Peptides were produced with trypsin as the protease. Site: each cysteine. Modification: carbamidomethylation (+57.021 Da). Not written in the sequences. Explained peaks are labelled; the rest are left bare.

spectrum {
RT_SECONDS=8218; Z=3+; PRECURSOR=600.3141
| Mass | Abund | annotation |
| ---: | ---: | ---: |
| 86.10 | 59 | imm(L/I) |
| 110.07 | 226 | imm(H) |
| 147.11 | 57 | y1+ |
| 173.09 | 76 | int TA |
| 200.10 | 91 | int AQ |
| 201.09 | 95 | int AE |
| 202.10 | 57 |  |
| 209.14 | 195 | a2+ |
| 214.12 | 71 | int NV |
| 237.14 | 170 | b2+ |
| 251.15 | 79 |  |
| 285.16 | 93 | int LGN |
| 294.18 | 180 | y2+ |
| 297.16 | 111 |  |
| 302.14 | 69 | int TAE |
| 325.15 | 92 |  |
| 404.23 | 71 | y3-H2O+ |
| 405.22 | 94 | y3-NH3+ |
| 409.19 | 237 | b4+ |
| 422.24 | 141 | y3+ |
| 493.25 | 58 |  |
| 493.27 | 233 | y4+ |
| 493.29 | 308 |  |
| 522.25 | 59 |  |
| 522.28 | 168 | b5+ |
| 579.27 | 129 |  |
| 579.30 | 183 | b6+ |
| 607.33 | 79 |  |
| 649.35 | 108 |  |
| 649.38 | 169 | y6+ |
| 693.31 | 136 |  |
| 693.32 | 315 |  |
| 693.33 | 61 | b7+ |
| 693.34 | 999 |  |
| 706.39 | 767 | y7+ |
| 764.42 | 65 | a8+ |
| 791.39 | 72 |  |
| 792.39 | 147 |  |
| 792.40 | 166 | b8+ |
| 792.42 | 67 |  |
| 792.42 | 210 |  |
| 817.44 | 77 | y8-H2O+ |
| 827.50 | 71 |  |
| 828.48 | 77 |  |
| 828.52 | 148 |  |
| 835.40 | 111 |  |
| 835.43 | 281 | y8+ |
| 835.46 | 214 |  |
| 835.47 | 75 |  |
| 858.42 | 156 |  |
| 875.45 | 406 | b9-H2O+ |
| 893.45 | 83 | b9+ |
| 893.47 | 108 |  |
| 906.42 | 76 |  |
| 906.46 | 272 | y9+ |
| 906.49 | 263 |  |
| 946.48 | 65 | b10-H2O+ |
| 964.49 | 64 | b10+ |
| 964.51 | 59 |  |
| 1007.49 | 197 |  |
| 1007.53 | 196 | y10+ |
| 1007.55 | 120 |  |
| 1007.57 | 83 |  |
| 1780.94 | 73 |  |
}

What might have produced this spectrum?
HVGDLGNVTAEGGVAQFK 0.99

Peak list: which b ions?
b2, b4, b5, b6, b7, b8, b9 and b10.